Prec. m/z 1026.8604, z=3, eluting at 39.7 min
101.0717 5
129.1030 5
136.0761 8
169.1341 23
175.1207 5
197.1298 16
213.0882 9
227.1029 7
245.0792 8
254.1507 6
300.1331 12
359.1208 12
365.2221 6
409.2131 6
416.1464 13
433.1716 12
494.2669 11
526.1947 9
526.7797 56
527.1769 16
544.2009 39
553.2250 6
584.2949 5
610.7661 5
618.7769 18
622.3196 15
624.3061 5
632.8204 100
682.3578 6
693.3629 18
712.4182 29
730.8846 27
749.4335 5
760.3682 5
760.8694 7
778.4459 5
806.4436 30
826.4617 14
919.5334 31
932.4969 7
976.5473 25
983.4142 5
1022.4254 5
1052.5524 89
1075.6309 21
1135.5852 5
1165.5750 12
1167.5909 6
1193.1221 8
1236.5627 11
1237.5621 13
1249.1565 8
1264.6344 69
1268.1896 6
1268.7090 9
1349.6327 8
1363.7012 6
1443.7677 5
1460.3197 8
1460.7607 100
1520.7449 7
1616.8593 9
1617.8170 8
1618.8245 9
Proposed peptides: {"DENGQPGPLEQALIGVPVPDPENPNNIVR": 0.99}
Matched intensity: 72% | Bonds covered: 15 of 28 | Source protein: Ferredoxin hydrogenase (DEACI_0833, A0A8S0WWC6) | Residues: 462-490 | Measured neutral mass: 3077.559 Da
Identified fragments: 101.0717 = imm Q, 169.1341 = int VP-CO, 175.1207 = y1, 197.1298 = int VP, 213.0882 = int PD, 227.1029 = int PE, 245.0792 = b2, 254.1507 = int GVP, 300.1331 = int NGQ, 359.1208 = b3, 365.2221 = int PGPL, 409.2131 = int PVPD, 416.1464 = b4, 494.2669 = int PGPLE, 526.1947 = b5-H2O, 526.7797 = y9^2+, 527.1769 = b5-NH3, 544.2009 = b5, 584.2949 = y10^2+, 624.3061 = y11-NH3^2+, 632.8204 = y11^2+, 682.3578 = y12^2+, 712.4182 = y6, 730.8846 = y13^2+, 826.4617 = y7, 1052.5524 = y9, 1167.5909 = y10, 1236.5627 = b12, 1237.5621 = b12 isotope, 1264.6344 = y11, 1268.1896 = y24^2+, 1349.6327 = b13, 1363.7012 = y12, 1460.7607 = y13, 1616.8593 = y15, 1618.8245 = b16

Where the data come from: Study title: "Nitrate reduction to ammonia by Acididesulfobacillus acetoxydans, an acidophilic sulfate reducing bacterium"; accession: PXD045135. This one is from Acididesulfobacillus acetoxydans. Recorded for this sample: strain: DSM 29876; material: cells; medium: anoxic basal medium with glycerol and yeast extract; time: mid-exponential phase; treatment: sulfate as electron acceptor (20 mM sulfate). Digestion protease: trypsin. Fragmentation: HCD; instrument: Orbitrap Exploris 480.